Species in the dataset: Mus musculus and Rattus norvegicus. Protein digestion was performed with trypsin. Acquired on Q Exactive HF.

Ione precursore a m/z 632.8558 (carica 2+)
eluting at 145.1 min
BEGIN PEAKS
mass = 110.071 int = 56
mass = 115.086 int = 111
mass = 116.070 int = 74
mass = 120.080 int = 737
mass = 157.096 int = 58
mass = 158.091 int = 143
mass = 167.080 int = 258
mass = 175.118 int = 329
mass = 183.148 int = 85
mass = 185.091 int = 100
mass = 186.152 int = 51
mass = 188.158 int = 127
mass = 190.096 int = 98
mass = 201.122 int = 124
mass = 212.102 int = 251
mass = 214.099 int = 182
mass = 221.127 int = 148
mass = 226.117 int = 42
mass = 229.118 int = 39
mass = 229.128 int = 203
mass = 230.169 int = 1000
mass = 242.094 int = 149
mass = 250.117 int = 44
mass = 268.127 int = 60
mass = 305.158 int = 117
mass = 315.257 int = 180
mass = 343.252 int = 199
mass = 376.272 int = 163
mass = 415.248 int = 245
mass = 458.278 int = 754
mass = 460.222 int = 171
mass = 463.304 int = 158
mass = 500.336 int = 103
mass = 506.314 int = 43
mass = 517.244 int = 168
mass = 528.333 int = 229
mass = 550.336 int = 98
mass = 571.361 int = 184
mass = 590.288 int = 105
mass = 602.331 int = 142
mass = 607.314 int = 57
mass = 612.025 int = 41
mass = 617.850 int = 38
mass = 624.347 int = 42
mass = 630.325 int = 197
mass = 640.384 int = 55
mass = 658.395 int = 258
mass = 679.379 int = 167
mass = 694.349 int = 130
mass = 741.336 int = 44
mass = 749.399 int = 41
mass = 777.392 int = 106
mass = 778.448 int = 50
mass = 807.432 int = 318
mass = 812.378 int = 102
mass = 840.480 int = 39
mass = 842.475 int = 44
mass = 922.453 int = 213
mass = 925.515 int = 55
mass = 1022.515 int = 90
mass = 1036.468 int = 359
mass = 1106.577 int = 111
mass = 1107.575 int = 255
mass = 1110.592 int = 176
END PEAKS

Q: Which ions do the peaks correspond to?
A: y1 +R (175.118); y5 (607.314); y6 +S (694.349); y7 +I (807.432); y8 +D (922.453); b1 +(+229.16)-I (343.252); b2 +D (458.278); b3 +I (571.361); b4 +S (658.395); b6 +PS (842.475); y1-NH3 (158.091); y2-NH3 (305.158); y5-NH3 (590.288); b4-H2O (640.384); b7-H2O (925.515); a1 (315.257); precursor-NH3 2+ (624.347); imm F (120.080); intact tag (230.169)

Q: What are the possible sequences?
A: (+229.16)-IDISPSTFR (very strong)

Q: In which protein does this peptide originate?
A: Thyroid hormone receptor-associated protein 3 (Thrap3, Q569Z6, Mus musculus), residues 676 to 684; it is shared, with other genes numbering 2.

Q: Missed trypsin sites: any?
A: None present.

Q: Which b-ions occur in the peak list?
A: b1, b2, b3, b4 and b6.